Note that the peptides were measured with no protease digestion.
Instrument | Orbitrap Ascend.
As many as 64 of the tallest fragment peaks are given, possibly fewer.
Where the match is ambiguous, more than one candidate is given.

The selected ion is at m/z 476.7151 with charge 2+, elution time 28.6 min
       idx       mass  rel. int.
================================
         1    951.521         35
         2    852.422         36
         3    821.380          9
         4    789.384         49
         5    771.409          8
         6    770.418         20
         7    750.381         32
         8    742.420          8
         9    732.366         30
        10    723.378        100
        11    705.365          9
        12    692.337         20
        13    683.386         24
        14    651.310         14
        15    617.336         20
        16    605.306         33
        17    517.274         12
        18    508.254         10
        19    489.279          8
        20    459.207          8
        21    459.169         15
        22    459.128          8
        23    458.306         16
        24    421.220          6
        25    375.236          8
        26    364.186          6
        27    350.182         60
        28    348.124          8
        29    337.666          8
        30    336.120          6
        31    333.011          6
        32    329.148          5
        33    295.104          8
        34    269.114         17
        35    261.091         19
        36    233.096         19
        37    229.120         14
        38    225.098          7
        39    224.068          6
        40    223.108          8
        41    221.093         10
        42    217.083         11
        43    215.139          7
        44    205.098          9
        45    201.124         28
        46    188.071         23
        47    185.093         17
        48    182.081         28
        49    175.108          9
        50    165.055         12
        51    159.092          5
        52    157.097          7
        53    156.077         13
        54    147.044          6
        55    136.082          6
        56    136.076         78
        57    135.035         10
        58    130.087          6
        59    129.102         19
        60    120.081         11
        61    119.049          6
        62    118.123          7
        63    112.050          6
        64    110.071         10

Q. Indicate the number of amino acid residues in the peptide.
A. 9 amino acid residues.

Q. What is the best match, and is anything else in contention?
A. MESPSAPPH - 0.99

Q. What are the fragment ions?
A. immonium H at 110.071, y1 at 156.077, a2 at 233.096, b2 at 261.091, y7-H2O^2 at 337.666, b3 at 348.124, y3 at 350.182, y4 at 421.220, y5 at 508.254, y6 at 605.306, y7 at 692.337, y8 at 821.380

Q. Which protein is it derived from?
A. Cell adhesion molecule CEACAM5 (CEACAM5, P06731), residues 1 to 9.

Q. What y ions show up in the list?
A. y1, y3, y4, y5, y6, y7 and y8.

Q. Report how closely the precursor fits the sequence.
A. The deviation from the calculated m/z of 476.7133 is +3.8 ppm.